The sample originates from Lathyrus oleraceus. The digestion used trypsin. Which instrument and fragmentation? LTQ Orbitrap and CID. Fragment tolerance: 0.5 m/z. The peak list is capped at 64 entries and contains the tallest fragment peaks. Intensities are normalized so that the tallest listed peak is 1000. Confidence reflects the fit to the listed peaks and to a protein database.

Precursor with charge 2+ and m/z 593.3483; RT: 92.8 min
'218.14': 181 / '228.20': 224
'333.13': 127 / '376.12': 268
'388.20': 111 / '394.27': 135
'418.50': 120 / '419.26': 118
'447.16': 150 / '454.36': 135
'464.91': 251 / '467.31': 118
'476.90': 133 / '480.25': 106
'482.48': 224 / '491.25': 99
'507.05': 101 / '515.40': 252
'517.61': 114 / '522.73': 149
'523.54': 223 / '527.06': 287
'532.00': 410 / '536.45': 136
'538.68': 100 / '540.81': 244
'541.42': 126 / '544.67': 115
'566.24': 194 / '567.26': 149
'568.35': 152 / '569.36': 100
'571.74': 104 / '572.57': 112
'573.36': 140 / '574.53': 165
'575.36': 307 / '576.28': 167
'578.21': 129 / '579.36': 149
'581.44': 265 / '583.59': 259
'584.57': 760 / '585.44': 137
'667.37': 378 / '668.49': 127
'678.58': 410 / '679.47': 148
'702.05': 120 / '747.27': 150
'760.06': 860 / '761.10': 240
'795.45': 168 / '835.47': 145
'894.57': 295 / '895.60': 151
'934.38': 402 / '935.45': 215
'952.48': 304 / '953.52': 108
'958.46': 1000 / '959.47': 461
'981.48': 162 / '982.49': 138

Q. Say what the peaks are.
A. 958.46 y9; 584.57 precursor-18^2; 959.47 y9 isotope; 667.37 b6; 894.57 b8; 228.20 b2; 566.24 b5; 795.45 b7; 981.48 b9; 895.60 b8 isotope; 668.49 b6 isotope

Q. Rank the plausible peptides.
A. VKPQLTQVSVS
Match confidence: 98%